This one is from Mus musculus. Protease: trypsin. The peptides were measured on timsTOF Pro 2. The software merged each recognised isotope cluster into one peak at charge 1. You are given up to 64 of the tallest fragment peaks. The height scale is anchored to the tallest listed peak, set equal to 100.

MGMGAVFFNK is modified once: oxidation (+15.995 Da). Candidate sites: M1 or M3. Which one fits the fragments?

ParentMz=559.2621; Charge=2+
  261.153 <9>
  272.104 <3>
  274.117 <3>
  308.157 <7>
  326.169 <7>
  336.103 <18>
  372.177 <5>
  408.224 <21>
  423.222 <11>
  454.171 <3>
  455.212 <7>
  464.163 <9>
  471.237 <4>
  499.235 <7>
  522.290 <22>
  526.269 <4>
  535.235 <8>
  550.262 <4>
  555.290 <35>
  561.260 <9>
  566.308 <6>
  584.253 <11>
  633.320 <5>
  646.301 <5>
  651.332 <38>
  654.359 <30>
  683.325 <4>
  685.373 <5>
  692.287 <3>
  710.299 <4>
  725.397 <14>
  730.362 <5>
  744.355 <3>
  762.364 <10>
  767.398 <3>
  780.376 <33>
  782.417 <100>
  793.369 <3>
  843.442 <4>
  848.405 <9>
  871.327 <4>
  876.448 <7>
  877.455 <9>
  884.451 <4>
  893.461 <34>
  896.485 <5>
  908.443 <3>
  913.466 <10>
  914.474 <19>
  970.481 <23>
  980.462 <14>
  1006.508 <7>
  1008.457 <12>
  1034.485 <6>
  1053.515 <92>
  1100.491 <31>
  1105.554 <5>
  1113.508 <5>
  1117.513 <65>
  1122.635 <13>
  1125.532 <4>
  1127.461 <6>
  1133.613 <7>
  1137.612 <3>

Site = M1; peptide = M(ox)GMGAVFFNK. What is seen for y(8) at 913.466 and y(9) at 970.481 fits M1 and does not fit M3.

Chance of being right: 0.99
Fragment ions: 782.417 y(7) | 1117.513 precursor | 555.290 y(4) | 654.359 y(5) | 970.481 y(9) | 408.224 y(3) | 336.103 b(3) | 725.397 y(6) | 913.466 y(8) | 464.163 b(5) | 261.153 y(2) | 499.235 b(6)-CH4SO | 646.301 b(7)-CH4SO | 550.262 precursor-H2O^2+ | 710.299 b(7) | 793.369 b(8)-CH4SO | 272.104 b(3)-CH4SO | 692.287 b(7)-H2O